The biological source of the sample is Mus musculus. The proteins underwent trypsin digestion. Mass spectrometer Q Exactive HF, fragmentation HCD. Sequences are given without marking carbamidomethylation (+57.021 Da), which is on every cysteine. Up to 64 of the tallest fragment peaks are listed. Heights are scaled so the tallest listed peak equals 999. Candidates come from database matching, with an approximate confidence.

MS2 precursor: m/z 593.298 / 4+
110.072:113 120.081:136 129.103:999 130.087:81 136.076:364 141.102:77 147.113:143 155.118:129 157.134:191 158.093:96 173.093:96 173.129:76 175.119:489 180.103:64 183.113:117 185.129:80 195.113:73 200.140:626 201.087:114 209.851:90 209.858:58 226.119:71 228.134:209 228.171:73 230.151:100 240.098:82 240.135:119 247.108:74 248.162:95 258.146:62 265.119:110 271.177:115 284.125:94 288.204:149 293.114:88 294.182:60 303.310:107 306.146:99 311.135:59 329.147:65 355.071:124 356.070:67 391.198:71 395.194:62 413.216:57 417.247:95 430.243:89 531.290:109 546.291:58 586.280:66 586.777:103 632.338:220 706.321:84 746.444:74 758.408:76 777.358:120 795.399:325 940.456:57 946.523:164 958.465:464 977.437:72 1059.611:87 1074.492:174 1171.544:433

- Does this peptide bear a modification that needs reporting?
  No, none to report.

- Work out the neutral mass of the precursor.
  2369.163 Da, calculated as (m/z − 1.00728) × 4.

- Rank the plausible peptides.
  1. LAEKEQAEATKPPAEACEELR - very strong, 99%

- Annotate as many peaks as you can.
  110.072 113 none
120.081 136 none
129.103 999 none
130.087 81 none
136.076 364 none
141.102 77 none
147.113 143 none
155.118 129 none
157.134 191 a2
158.093 96 y1-NH3
173.093 96 none
173.129 76 none
175.119 489 y1
180.103 64 none
183.113 117 none
185.129 80 b2
195.113 73 none
200.140 626 none
201.087 114 none
209.851 90 none
209.858 58 none
226.119 71 none
228.134 209 none
228.171 73 none
230.151 100 none
240.098 82 none
240.135 119 none
247.108 74 none
248.162 95 none
258.146 62 none
265.119 110 none
271.177 115 y2-NH3
284.125 94 none
288.204 149 y2
293.114 88 none
294.182 60 none
303.310 107 none
306.146 99 none
311.135 59 EQA-H2O internal
329.147 65 EQA internal
355.071 124 none
356.070 67 none
391.198 71 none
395.194 62 PPAE internal
413.216 57 none
417.247 95 y3
430.243 89 none
531.290 109 none
546.291 58 y4
586.280 66 y10 2+
586.777 103 none
632.338 220 none
706.321 84 y5
746.444 74 none
758.408 76 none
777.358 120 y6
795.399 325 none
940.456 57 none
946.523 164 none
958.465 464 none
977.437 72 y8
1059.611 87 none
1074.492 174 y9
1171.544 433 y10

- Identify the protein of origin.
  Ankycorbin (Rai14, Q9EP71), residues 560 to 580.

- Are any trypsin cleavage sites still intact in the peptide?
  The number of missed sites is 1: after K4.

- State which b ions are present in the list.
  b2.

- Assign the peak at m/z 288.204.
  m/z 288.204: y2, the last 2 residues (LR), charge 1+.